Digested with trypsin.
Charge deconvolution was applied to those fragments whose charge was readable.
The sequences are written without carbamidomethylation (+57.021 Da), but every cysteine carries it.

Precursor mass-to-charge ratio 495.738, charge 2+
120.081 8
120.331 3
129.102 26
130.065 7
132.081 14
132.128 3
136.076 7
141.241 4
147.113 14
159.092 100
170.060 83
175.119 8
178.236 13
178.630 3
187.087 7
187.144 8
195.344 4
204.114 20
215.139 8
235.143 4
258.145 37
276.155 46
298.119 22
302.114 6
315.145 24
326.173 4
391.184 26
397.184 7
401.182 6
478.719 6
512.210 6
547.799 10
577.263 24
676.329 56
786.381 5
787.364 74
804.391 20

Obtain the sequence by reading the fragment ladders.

Precursor (2+) at m/z 495.738: neutral mass 989.461 Da.

y series (read from the C-terminus; start 19.018, water plus a proton):
y1 147.113: +128.095 = K
y2 276.155: +129.042 = E
y3 391.184: +115.029 = D
y4 577.263: +186.079 = W
y5 676.329: +99.066 = V
y6 804.391: +128.062 = Q
MH+ minus the last y ion: 186.08 = W

Sequence matched: WQVWDEK (theoretical mass 989.461 Da).

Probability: 99%
Matched peaks: 129.102 (y1-18) | 147.113 (y1) | 159.092 (imm. W) | 258.145 (y2-18) | 276.155 (y2) | 298.119 (b2-17) | 302.114 (int(WD)) | 315.145 (b2) | 391.184 (y3) | 397.184 (b3-17) | 401.182 (int(VWD)) | 577.263 (y4) | 676.329 (y5) | 786.381 (y6-18) | 787.364 (y6-17) | 804.391 (y6)